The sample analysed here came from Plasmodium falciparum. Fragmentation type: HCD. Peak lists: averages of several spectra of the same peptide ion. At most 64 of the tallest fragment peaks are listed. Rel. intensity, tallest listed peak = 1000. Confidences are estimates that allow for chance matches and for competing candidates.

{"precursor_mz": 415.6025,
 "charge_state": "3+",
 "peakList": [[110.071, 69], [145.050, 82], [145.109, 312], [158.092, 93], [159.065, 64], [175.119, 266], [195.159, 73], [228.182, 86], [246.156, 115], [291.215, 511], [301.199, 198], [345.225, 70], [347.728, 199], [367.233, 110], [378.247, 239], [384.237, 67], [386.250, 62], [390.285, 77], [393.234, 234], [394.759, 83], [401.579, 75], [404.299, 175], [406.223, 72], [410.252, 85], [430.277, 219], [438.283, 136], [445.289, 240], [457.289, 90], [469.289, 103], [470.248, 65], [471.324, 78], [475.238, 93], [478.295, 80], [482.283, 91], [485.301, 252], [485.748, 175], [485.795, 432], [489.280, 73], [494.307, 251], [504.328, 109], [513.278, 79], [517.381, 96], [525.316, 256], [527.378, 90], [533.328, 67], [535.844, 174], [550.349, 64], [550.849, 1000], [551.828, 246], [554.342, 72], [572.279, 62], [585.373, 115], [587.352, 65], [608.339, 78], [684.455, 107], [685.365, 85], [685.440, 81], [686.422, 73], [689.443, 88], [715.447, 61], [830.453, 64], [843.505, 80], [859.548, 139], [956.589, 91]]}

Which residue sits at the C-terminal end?
R = arginine.

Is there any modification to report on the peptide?
Yes. Modification list: an iTRAQ 4-plex tag on the N-terminus and an iTRAQ 4-plex tag on K5.

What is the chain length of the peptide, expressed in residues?
Number of residues: 8.

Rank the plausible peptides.
(+144.10)-LQAVK(+144.10)LER, high, 99%

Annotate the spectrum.
145.11 (cleaved tag); 158.09 (y1-17); 175.12 (y1); 345.23 (y4^2); 386.25 (b2); 394.76 (y5^2); 430.28 (y6^2); 457.29 (b3); 471.32 (b6^2); 485.30 (y7-18^2); 485.80 (y7-17^2); 494.31 (y7^2); 535.84 (b7^2); 689.44 (y4); 859.55 (y6)

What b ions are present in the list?
b2, b3, b6 and b7.

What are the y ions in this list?
y1, y4, y5, y6 and y7.

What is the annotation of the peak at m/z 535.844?
The annotation at m/z 535.844 is b7^2, which stands for the first 7 residues (LQAVKLE), charge 2+.